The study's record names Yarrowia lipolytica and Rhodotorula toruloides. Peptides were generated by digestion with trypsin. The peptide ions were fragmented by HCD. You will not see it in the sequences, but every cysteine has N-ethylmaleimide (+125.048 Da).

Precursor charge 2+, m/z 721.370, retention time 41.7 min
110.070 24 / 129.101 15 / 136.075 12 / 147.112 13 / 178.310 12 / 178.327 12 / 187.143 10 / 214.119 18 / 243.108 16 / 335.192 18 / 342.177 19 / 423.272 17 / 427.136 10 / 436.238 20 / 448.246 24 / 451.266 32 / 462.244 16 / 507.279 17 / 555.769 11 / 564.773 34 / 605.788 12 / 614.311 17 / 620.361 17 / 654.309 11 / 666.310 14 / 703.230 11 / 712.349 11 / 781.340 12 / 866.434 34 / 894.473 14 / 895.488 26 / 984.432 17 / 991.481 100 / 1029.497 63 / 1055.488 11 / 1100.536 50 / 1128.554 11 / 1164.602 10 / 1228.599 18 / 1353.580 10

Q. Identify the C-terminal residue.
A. Lysine, written K.

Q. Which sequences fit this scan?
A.
1. TIVHPLN(+0.98)TESAMK	almost certain, 98%

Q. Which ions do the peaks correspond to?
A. y1 147.112 | y6 666.310 | y7 781.340 | y9 991.481 | y10 1128.554 | y10²⁺ 564.773 | y11²⁺ 614.311 | b4 451.266 | b11 1164.602 | y1-H2O 129.101 | y10-H2O²⁺ 555.769 | y11-NH3²⁺ 605.788 | a2 187.143 | a4 423.272 | imm H 110.070

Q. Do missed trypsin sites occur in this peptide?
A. It has none.

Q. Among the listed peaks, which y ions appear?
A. y1, y6, y7, y9, y10 and y11.

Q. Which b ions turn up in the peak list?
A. b4 and b11.

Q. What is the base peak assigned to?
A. m/z 991.481 is assigned as y9, that is, the last 9 residues (PLNTESAMK), charge 1+.